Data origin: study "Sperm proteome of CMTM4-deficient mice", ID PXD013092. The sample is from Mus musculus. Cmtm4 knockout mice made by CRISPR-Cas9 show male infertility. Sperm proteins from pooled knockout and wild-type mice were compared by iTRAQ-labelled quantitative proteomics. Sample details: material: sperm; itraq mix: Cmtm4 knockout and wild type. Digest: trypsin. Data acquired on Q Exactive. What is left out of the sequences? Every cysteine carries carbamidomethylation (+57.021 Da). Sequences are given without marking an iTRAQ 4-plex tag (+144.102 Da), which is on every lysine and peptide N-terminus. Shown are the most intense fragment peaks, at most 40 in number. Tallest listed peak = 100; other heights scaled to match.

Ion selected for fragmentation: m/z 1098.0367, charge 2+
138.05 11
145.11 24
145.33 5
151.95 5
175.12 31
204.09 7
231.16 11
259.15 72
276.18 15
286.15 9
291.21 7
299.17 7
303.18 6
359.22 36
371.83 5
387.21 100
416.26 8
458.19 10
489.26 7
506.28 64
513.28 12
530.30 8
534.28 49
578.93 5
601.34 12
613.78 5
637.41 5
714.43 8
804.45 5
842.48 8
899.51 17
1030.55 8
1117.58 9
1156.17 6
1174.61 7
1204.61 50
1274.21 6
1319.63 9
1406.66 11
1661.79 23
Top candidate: NQFPSASDSSMGQLANLQR, secure
Theoretical neutral mass: 2194.0559 Da
Mass error: +1.4 ppm
Explained intensity: 84%
Taxon: Mus musculus
Observed mass: 2194.059 Da
What each peak is:
y1: 175.12
y2: 303.18
y3: 416.26
y4: 530.30
y5: 601.34
y6: 714.43
y7: 842.48
y8: 899.51
y9: 1030.55
y10: 1117.58
y11: 1204.61
y12: 1319.63
y16: 1661.79
b1: 259.15
b2: 387.21
b3: 534.28
y2-17: 286.15
y4-17: 513.28
a1: 231.16
a2: 359.22
a3: 506.28
GQL internal: 299.17
PSASD internal: 458.19
tag ion: 145.11